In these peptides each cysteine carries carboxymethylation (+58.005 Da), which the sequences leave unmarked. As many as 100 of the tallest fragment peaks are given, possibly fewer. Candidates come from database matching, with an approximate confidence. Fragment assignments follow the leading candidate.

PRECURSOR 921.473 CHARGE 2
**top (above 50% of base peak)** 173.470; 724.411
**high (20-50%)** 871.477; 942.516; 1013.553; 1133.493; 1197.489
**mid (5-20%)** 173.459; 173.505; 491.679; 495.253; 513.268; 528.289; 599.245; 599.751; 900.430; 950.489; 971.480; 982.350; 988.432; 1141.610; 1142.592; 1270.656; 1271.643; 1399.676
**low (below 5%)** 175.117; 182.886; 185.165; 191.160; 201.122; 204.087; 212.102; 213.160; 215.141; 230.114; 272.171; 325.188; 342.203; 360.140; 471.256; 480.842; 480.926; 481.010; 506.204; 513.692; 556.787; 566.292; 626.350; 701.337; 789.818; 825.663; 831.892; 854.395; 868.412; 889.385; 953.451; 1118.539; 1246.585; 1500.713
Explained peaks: 175.117 (y1+ +R), 272.171 (y2+ +P), 528.289 (y6+), 724.411 (y8+ +PV), 871.477 (y9+ +F), 942.516 (y10+ +A), 1013.553 (y11+ +A), 1141.610 (y12+ +Q), 1270.656 (y13+ +E), 213.160 (b2+ +VL), 342.203 (b3+ +E), 701.337 (b6+ +TEE), 900.430 (b8+ +QA), 1118.539 (b10+ +AF), 953.451 (b9-H2O+), 185.165 (a2+), 360.140 (int ETE)
Best candidate: VLETEEQAAFPVGGAAPR [near certain, 99%]
Cleavages seen: 11 of 17
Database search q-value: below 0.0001
Residues whose order the peaks leave open: V1-L2, T4-E5, P11-V12, G13-A16

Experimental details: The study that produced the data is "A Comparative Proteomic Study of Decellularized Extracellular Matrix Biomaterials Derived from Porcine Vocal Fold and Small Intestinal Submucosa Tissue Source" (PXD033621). Source organism: Sus scrofa. Protease for the digest: trypsin. MS instrument: Orbitrap Fusion.